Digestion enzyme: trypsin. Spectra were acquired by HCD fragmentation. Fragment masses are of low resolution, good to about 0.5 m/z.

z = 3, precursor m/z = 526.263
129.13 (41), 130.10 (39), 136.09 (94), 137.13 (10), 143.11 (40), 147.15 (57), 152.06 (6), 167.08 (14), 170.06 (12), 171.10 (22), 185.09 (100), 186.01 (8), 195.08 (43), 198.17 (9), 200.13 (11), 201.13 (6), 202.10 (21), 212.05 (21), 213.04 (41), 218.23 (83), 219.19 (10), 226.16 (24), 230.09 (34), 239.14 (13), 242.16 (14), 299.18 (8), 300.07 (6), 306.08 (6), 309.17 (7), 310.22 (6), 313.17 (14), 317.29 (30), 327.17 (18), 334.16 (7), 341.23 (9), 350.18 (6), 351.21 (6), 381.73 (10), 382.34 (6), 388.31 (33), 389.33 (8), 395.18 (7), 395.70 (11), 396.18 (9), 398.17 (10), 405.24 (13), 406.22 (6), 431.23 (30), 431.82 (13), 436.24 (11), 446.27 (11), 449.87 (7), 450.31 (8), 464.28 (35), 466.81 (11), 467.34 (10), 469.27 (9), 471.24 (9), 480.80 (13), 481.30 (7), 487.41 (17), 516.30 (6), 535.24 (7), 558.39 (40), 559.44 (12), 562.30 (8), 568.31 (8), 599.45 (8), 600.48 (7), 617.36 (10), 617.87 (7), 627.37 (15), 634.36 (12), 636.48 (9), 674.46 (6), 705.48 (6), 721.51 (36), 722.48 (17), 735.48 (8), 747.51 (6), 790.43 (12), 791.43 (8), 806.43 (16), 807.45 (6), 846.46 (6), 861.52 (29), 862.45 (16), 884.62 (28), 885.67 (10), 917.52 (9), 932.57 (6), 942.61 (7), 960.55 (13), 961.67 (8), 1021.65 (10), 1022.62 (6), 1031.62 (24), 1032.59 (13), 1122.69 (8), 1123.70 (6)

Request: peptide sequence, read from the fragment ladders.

Precursor record: m/z 526.263 | charge 3+ | neutral mass 1575.767 Da.

Reading from the C-terminal end, the y series starts at water plus a proton (19.018):
y1 147.15: +128.13 = K/Q
y2 218.23: +71.08 = A
y3 317.29: +99.06 = V
y4 388.31: +71.02 = A
y5 487.41: +99.10 = V
y6 558.39: +70.98 = A
y7 721.51: +163.12 = Y
y8 884.62: +163.11 = Y
y9 1021.65: +137.03 = H
y10 1122.69: +101.04 = T
Delta (MH+ - last y): 454.08 = a gap (residues unknown)

b series, read from the N-terminus, beginning at a proton (1.007):
b2 230.09: +229.08 = maybe D + N, or K/Q + T; order not shown
b3 327.17: +97.08 = P

The complement of y 1122.69 lies 127.92 from b 327.17: K/Q

Together the steps give (229.08 Da)P(K/Q)THYYAVAVA(K/Q), with each open stretch written as its mass.

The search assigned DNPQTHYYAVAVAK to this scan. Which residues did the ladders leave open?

- DN: calculated 229.070, observed 229.08
Whole peptide: calculated 1575.768 Da, measured 1575.767.

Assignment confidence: confident, 99%
Interpreted peaks: 147.15 -> y1+, 218.23 -> y2+, 317.29 -> y3+, 388.31 -> y4+, 487.41 -> y5+, 558.39 -> y6+, 721.51 -> y7+, 884.62 -> y8+, 1021.65 -> y9+, 1122.69 -> y10+, 674.46 -> y12++, 450.31 -> y12+++, 230.09 -> b2+, 327.17 -> b3+, 129.13 -> y1-H2O+, 309.17 -> b3-H2O+, 202.10 -> a2+, 299.18 -> a3+, 136.09 -> imm(Y), 389.33 -> y4+ iso1, 559.44 -> y6+ iso1, 722.48 -> y7+ iso1, 885.67 -> y8+ iso1, 1022.62 -> y9+ iso1, 1123.70 -> y10+ iso1